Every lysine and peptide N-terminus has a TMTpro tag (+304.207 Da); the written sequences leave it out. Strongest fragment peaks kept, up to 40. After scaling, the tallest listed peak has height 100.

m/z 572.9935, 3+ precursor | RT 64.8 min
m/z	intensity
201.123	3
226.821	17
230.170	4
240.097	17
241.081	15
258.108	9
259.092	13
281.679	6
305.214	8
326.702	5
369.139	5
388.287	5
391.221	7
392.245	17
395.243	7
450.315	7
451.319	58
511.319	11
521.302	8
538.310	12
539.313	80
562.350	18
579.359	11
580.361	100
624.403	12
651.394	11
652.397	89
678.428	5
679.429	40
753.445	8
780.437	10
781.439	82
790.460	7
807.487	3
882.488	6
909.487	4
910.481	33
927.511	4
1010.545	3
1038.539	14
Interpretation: SFIEEQVEK
Confidence: 99%
Monoisotopic mass: 1715.9591 Da; Share of listed intensity explained: 86%; Backbone bonds with an ion: 8 of 8; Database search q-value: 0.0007; Protein match: Phosphate import ATP-binding protein PstB (pstB, Q6MMH0); Protein positions: 122-130; Species: Bdellovibrio bacteriovorus; Stretches of unproven order: none
Explained peaks:
201.123	3	?
226.821	17	?
230.170	4	?
240.097	17	EQ-H2O internal
241.081	15	EE-H2O internal
258.108	9	EQ internal
259.092	13	EE internal
281.679	6	y2-H2O++
305.214	8	cleaved tag
326.702	5	?
369.139	5	?
388.287	5	?
391.221	7	?
392.245	17	b1
395.243	7	y4-H2O++
450.315	7	?
451.319	58	y1
511.319	11	a2
521.302	8	b2-H2O
538.310	12	?
539.313	80	b2
562.350	18	y2-H2O
579.359	11	?
580.361	100	y2
624.403	12	a3
651.394	11	?
652.397	89	b3
678.428	5	?
679.429	40	y3
753.445	8	a4
780.437	10	?
781.439	82	b4
790.460	7	y4-NH3
807.487	3	y4
882.488	6	a5
909.487	4	?
910.481	33	b5
927.511	4	?
1010.545	3	a6
1038.539	14	b6

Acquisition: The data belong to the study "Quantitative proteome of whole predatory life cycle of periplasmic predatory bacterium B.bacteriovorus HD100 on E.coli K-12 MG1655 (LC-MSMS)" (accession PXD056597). Origin (species): Bdellovibrio bacteriovorus HD100. The sample: strain: HD100 and K-12 MG1655; material: cell pellet; genotype: wild type; medium: Ca/HEPES buffer. Proteolysis was carried out with trypsin. Instrument | Orbitrap Fusion Lumos.